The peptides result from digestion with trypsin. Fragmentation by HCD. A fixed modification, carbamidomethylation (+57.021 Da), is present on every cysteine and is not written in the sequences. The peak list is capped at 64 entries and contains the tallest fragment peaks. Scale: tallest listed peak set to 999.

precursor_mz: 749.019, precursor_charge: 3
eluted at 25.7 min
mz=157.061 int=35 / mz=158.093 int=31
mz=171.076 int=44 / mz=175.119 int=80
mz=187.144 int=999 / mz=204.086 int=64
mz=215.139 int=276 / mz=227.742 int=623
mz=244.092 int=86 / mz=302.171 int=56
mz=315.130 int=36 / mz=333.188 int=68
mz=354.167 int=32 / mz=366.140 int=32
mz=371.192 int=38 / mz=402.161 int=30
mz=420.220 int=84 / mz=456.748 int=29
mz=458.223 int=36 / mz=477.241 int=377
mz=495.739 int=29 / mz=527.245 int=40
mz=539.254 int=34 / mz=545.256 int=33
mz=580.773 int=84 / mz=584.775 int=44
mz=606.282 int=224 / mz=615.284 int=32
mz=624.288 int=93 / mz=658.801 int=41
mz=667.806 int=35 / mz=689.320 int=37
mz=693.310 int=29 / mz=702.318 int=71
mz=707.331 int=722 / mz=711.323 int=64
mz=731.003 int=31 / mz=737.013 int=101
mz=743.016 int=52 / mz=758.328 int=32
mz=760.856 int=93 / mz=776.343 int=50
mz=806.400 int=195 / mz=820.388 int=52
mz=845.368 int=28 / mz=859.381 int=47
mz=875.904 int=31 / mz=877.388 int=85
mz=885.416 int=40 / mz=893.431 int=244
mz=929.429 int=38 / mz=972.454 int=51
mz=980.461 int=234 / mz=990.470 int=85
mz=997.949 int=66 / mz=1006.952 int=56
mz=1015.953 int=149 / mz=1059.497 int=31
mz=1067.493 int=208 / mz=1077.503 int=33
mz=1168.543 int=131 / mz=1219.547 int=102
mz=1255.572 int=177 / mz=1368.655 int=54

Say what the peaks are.
175.119 = y(1) +R, 333.188 = y(3) +GT, 420.220 = y(4) +S, 477.241 = y(5) +G, 606.282 = y(6) +E, 707.331 = y(7) +T, 354.167 = y(7) 2+, 806.400 = y(8) +V, 893.431 = y(9) +S, 980.461 = y(10) +S, 1067.493 = y(11) +S, 1168.543 = y(12) +T, 584.775 = y(12) 2+, 1255.572 = y(13) +S, 1368.655 = y(14) +L, 885.416 = y(18) 2+, 1015.953 = y(21) 2+ +SSS, 215.139 = b(2) +TI, 302.171 = b(3) +S, 877.388 = b(9), 990.470 = b(10) +L, 1077.503 = b(11) +S, 158.093 = y(1)-NH3, 689.320 = y(7)-H2O, 1006.952 = y(21)-H2O 2+, 371.192 = b(4)-H2O, 458.223 = b(5)-H2O, 545.256 = b(6)-H2O, 859.381 = b(9)-H2O, 1059.497 = b(11)-H2O, 187.144 = a(2), 743.016 = parent-H2O 3+, 244.092 = internal DQ, 315.130 = internal ADQ, 402.161 = internal SADQ

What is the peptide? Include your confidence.
TISSSSADQLSTSSSVTEGSGTR
Probability correct: 0.99